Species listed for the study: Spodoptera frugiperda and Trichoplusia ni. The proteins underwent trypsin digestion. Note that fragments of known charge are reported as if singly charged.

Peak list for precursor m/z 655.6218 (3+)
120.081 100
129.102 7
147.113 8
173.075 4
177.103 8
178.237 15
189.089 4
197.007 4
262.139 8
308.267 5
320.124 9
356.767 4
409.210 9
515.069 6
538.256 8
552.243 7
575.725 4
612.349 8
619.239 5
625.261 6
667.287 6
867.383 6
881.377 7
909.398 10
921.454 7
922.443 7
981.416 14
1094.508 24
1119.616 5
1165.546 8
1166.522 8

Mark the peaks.
y1 (147.113); y2 (262.139); y3 (409.210); y4 (538.256); y5 (667.287); y7 (867.383); y8 (981.416); y9 (1094.508); y10 (1165.546); y16++ (909.398); b3 (320.124); y1-H2O (129.102); a2 (177.103); Imm-F (120.081)

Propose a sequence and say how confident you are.
FGDLDDHALNAEEEFDK
ID confidence: 99%
Runners-up: none found

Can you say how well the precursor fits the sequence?
Calc. m/z 655.6218, error 0.0 ppm.